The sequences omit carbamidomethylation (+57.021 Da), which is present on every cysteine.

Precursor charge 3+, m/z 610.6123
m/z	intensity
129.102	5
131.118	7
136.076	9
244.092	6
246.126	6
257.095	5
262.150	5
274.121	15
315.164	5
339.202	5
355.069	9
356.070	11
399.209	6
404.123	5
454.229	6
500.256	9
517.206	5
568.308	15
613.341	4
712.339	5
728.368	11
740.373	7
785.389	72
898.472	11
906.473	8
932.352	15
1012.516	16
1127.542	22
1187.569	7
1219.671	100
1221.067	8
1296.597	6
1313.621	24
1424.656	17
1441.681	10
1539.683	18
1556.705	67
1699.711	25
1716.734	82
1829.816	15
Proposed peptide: ICDQWDNLGS(fo)LTHSR, probable
Calculated monoisotopic mass: 1828.8162 Da | Observed mass: 1828.815 Da | Order not fixed by the main ion series: S14-R15
Ion assignments: 262.150 -> y(2) +SR | 399.209 -> y(3) +H | 500.256 -> y(4) +T | 613.341 -> y(5) +L | 728.368 -> y(6) +S(fo) | 785.389 -> y(7) +G | 898.472 -> y(8) +L | 1012.516 -> y(9) +N | 1127.542 -> y(10) +D | 1313.621 -> y(11) +W | 1441.681 -> y(12) +Q | 1556.705 -> y(13) +D | 1716.734 -> y(14) +C | 274.121 -> b(2) +IC | 517.206 -> b(4) +DQ | 932.352 -> b(7) +WDN | 1296.597 -> y(11)-NH3 | 1424.656 -> y(12)-NH3 | 712.339 -> y(12)-H2O^2 | 1539.683 -> y(13)-NH3 | 1699.711 -> y(14)-NH3 | 246.126 -> a(2) | 1829.816 -> p | 244.092 -> internal DQ | 404.123 -> internal CDQ

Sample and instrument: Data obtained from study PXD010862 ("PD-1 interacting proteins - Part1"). In terms of species, the sample is from Mus musculus. Sample conditions: material: CD4+ effector T cells; extract: Strep-Tactin affinity purification of PD-1 complexes. Digest: trypsin. Instrument used: Orbitrap Fusion Lumos. Fragments with a clear isotope pattern were recalculated as singly charged ions.